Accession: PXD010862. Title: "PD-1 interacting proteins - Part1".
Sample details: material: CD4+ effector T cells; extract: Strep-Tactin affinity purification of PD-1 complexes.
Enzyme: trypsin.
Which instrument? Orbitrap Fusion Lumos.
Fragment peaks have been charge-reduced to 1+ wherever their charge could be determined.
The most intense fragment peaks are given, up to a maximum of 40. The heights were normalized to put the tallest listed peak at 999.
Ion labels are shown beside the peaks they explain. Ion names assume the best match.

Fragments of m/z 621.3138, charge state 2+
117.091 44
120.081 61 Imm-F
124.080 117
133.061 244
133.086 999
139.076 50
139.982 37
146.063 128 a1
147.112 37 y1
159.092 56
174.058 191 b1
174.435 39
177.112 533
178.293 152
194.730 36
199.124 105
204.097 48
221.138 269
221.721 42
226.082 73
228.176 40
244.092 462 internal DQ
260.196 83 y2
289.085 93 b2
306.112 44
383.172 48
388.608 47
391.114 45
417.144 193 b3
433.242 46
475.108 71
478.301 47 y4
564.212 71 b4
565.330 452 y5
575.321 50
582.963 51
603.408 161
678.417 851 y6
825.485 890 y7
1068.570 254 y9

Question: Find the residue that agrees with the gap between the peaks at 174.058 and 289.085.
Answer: The interval measures 115.027 and matches aspartate (D), residue mass 115.027.

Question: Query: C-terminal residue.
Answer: Lysine, i.e. K.

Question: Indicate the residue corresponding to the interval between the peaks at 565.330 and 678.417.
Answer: The spacing comes out at 113.087. That corresponds to leucine or isoleucine (L/I), residue mass 113.084.

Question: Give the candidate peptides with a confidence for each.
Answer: {"[Acetyl]-MDQFISAFLK": "firm, 99%"}

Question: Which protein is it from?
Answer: Interferon gamma inducible protein 47 (Ifi47, Q99M59), residues 1 to 10.